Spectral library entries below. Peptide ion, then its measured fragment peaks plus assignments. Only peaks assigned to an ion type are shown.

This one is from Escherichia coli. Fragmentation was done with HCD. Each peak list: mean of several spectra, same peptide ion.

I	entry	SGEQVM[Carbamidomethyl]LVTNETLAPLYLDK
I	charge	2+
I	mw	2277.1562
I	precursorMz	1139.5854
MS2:
mz 183.151 intens 9 internal PL-CO
mz 211.146 intens 23 internal PL
mz 244.129 intens 8 y2-H2O
mz 262.141 intens 32 y2
mz 274.105 intens 13 b3
mz 374.211 intens 25 internal PLY
mz 375.227 intens 33 y3
mz 402.165 intens 16 b4
mz 501.234 intens 12 b5
mz 538.287 intens 29 y4
mz 602.320 intens 19 internal PLYLD
mz 748.430 intens 100 y6
mz 819.472 intens 28 y7
mz 1033.599 intens 9 y9
mz 1087.085 intens 20 y19-H2O^2+
mz 1276.665 intens 8 y11
mz 1377.742 intens 68 y12
mz 1476.791 intens 11 y13
//
Confidence: confident

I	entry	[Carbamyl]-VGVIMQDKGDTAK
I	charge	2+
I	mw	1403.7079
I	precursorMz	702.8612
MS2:
mz 115.087 intens 11 a1
mz 129.102 intens 100 y1-H2O
mz 130.087 intens 13 y1-NH3
mz 147.113 intens 35 y1
mz 200.103 intens 28 b2
mz 271.176 intens 22 a3
mz 299.171 intens 40 b3
mz 412.255 intens 12 b4
mz 497.235 intens 13 y9^2+
mz 553.776 intens 14 y10^2+
mz 619.337 intens 12 y6
mz 631.826 intens 16 y12^2+
mz 632.318 intens 11 y12^2+ isotope
mz 734.363 intens 12 y7
mz 862.423 intens 13 y8
mz 993.466 intens 39 y9
mz 994.456 intens 10 y9 isotope
mz 1106.549 intens 33 y10
//
Confidence: confident

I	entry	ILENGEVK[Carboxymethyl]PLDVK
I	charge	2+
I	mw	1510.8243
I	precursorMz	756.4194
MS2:
mz 129.102 intens 22 y1-H2O
mz 130.086 intens 10 y1-NH3
mz 147.113 intens 27 y1
mz 199.180 intens 100 a2
mz 215.139 intens 7 internal LE-CO
mz 227.175 intens 70 b2
mz 228.175 intens 7 y2-H2O
mz 243.133 intens 11 internal LE
mz 246.181 intens 59 y2
mz 326.171 intens 5 internal PLD
mz 356.218 intens 8 b3
mz 361.208 intens 6 y3
mz 571.345 intens 52 y5
mz 578.814 intens 6 y10^2+
mz 634.332 intens 7 y11-H2O^2+
mz 643.338 intens 7 y11^2+
mz 699.876 intens 5 y12^2+
mz 1156.619 intens 29 y10
mz 1266.667 intens 6 b11
mz 1267.656 intens 11 y11-H2O
mz 1285.664 intens 24 y11
//
Confidence: confident

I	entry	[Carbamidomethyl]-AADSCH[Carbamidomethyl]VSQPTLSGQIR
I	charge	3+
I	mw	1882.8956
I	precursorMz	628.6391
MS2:
mz 171.114 intens 13 internal PT-CO
mz 172.109 intens 100 a2
mz 175.121 intens 18 y1
mz 181.098 intens 11 internal PT-H2O
mz 199.109 intens 11 internal PT
mz 200.105 intens 33 b2
mz 216.099 intens 6 internal SQ
mz 270.109 intens 8 internal CH[Carbamidomethyl]-CO
mz 298.101 intens 5 internal CH[Carbamidomethyl]
mz 315.132 intens 7 b3
mz 473.287 intens 21 y4
mz 484.200 intens 7 internal SCH[Carbamidomethyl]V
mz 500.160 intens 18 internal DSCH[Carbamidomethyl]
mz 560.319 intens 74 y5
mz 673.404 intens 50 y6
mz 699.259 intens 18 b6
mz 774.455 intens 30 y7
mz 798.319 intens 15 b7
mz 853.495 intens 13 y8-H2O
mz 867.347 intens 12 b8-H2O
mz 871.507 intens 83 y8
mz 885.365 intens 17 b8
mz 995.407 intens 12 b9-H2O
mz 1013.420 intens 15 b9
mz 1068.576 intens 6 y10-H2O
mz 1069.574 intens 8 y10-NH3
mz 1086.592 intens 28 y10
mz 1185.655 intens 9 y11
//
Confidence: probable

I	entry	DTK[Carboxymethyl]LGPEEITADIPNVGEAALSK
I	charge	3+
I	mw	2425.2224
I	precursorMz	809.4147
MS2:
mz 173.092 intens 5 internal TA
mz 197.129 intens 9 internal IT-H2O
mz 201.124 intens 7 y4-NH3^2+
mz 212.103 intens 12 internal PN
mz 215.139 intens 6 internal IT
mz 234.145 intens 5 y2
mz 288.118 intens 16 internal TAD
mz 311.172 intens 6 internal PNV
mz 489.304 intens 7 y5
mz 493.270 intens 24 y10^2+
mz 568.273 intens 5 internal PNVGEA
mz 675.368 intens 18 y7
mz 774.438 intens 9 y8
mz 888.477 intens 11 y9
mz 910.416 intens 5 b8-H2O
mz 968.499 intens 6 y10-NH3
mz 969.494 intens 7 y10-NH3 isotope
mz 985.532 intens 100 y10
mz 1040.524 intens 20 b20^2+
mz 1098.614 intens 6 y11
mz 1284.674 intens 6 y13
//
Confidence: confident